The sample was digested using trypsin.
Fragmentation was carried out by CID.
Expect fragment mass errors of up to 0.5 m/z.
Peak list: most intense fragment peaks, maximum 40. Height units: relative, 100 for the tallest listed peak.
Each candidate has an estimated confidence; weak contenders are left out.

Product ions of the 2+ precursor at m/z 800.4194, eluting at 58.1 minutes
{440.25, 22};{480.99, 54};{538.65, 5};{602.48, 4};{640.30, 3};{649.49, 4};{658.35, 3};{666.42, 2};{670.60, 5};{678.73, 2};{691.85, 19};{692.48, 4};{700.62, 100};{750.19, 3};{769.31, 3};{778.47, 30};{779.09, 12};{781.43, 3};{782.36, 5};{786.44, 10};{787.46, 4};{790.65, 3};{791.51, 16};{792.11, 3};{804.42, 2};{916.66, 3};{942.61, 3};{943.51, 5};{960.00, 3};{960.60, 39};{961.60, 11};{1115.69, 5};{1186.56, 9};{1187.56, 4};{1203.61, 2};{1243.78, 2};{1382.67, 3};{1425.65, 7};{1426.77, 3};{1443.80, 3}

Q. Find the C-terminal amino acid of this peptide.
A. Arginine, symbol R.

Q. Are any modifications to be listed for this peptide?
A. None to report.

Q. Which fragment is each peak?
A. 666.42 -> y5 | 960.60 -> y7 | 480.99 -> y7^2+ | 1203.61 -> y10 | 602.48 -> y10^2+ | 700.62 -> y12^2+ | 750.19 -> y13^2+ | 640.30 -> b7 | 1425.65 -> b13 | 649.49 -> y5-NH3 | 942.61 -> y7-H2O | 943.51 -> y7-NH3 | 1115.69 -> y9-NH3 | 1186.56 -> y10-NH3 | 1382.67 -> y12-NH3 | 769.31 -> b8-H2O | 916.66 -> b9-H2O | 440.25 -> a5 | 691.85 -> y12-H2O^2+ or y12-NH3^2+ | 791.51 -> parent-H2O^2+ | 961.60 -> y7 isotope | 1187.56 -> y10-NH3 isotope | 1426.77 -> b13 isotope

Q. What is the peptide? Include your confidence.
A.
- TVPVAGDFFAYTRR: secure, 99%